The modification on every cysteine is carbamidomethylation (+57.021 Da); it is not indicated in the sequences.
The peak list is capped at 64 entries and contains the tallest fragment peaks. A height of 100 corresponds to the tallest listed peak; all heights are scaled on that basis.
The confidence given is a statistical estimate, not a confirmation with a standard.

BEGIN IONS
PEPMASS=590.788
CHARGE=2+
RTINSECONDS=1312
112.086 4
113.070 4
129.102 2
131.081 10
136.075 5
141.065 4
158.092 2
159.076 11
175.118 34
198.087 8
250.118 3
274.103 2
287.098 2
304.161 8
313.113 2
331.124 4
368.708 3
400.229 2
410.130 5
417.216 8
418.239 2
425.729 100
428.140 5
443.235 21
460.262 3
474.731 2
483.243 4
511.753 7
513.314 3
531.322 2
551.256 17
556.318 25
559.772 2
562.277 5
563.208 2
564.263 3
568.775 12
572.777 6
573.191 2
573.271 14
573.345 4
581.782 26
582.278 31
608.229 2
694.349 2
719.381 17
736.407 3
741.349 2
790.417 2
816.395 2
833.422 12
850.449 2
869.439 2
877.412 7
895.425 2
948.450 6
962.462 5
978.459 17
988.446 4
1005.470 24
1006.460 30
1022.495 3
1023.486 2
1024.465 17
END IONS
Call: GTGDNYIRER
Probability: 99%
Next best: -
Calculated mass: 1179.5632 Da
Intensity explained: 80%
Bonds covered: 9 of 9
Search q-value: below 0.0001
Source protein: Polysulphide reductase, NrfD (Fjoh_1636, A5FJF3)
Location: 449-458
Protein's organism: Flavobacterium johnsoniae
Order taken from the database: none
Fragment matches:
- immonium R-NH3, 112.086
- a2, 131.081
- immonium Y, 136.075
- b2-H2O, 141.065
- y1-NH3, 158.092
- b2, 159.076
- y1, 175.118
- b3-H2O, 198.087
- int(TGD), 274.103
- int(GDN), 287.098
- y2, 304.161
- b4-H2O, 313.113
- b4, 331.124
- y5^2, 368.708
- y6-NH3^2, 417.216
- y6^2, 425.729
- b5-NH3, 428.140
- y3-NH3, 443.235
- y3, 460.262
- y7-NH3^2, 474.731
- y7^2, 483.243
- y8^2, 511.753
- y4-NH3, 556.318
- y9^2, 562.277
- y4, 573.345
- prec-H2O^2, 581.782
- prec-NH3^2, 582.278
- b6, 608.229
- y5-NH3, 719.381
- y5, 736.407
- y6-NH3, 833.422
- y6, 850.449
- b8, 877.412
- y7-NH3, 948.450
- a9, 978.459
- b9-H2O, 988.446
- y8-NH3, 1005.470
- b9, 1006.460
- y8, 1022.495

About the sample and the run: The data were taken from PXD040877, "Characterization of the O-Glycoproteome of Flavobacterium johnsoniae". The analysed material came from Flavobacterium johnsoniae UW101. Conditions of this sample: strain: UW101; extract: SDS-PAGE gel bands, trypsin digest. Proteolysis: trypsin. Which instrument? Orbitrap Fusion Lumos.